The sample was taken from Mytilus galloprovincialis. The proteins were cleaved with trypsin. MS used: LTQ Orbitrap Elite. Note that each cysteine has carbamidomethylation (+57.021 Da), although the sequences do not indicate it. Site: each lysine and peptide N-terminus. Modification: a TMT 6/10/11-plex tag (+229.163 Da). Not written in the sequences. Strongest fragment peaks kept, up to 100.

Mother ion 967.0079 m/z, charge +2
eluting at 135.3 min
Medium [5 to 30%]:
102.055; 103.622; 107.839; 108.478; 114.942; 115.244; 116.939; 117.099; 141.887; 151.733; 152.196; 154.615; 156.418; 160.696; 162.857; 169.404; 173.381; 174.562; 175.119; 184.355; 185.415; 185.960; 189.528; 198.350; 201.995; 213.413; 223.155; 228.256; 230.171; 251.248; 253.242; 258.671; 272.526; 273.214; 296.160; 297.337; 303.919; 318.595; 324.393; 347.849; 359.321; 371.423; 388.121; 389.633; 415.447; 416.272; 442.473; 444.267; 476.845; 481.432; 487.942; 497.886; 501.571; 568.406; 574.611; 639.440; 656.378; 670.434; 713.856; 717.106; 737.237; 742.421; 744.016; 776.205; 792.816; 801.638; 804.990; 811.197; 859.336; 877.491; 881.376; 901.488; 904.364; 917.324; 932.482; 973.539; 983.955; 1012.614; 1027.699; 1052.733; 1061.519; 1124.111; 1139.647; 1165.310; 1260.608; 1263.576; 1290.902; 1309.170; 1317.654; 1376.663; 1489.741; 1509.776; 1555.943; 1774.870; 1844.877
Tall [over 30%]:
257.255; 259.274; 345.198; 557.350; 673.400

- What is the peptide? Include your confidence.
  DVLLSDESGN[Deamidated]GQVTLR, probability 0.99

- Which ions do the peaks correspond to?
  {"673.40": "y6", "345.20": "b1", "557.35": "b3", "444.27": "b2", "1263.58": "y12", "1061.52": "y10", "175.12": "y1", "416.27": "a2", "1376.66": "y13", "1260.61": "b10", "230.17": "cleaved tag", "1489.74": "y14", "1317.65": "b11", "932.48": "y9", "670.43": "b4", "656.38": "y6-NH3", "102.06": "imm E"}

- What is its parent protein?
  EF-hand domain-containing protein (MGAL_10B009819, A0A8B6CHE5), residues 124 to 139.

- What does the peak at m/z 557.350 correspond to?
  The annotation at m/z 557.350 is b3, which stands for the first 3 residues (DVL), charge 1+.